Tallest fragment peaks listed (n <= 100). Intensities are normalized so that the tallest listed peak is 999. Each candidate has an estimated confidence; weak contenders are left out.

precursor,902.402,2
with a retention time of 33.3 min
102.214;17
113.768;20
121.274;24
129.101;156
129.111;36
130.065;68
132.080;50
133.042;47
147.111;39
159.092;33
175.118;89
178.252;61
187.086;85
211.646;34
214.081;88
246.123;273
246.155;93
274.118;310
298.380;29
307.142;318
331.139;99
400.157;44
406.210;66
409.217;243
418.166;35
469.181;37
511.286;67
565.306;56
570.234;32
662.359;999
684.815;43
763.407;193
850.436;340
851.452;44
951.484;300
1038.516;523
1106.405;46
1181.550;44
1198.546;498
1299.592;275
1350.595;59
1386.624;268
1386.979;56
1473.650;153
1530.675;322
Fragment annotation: {"175.118": "y1", "246.155": "y2", "409.217": "y3", "565.306": "y5", "662.359": "y6", "763.407": "y7", "850.436": "y8", "951.484": "y9", "1038.516": "y10", "1198.546": "y11", "1299.592": "y12", "1386.624": "y13", "1473.650": "y14", "1530.675": "y15", "274.118": "b2", "331.139": "b3", "418.166": "b4", "684.815": "y13-H2O++", "400.157": "b4-H2O", "246.123": "a2", "129.111": "Imm-R", "133.042": "Imm-C(cam)", "159.092": "Imm-W"}
Assignment: SWGSSTC[Carbamidomethyl]STSTPGVYAR
Confidence in the match: very strong, 99%
Calculated mass: 1802.7894 Da
Explained intensity: 79%
Bonds covered: 14 of 16
Order taken from the database: S1-W2, G13-V14

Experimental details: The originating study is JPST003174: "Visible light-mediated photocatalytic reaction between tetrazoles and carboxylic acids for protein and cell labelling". Protein cleavage by trypsin. Peptide fragmentation: HCD.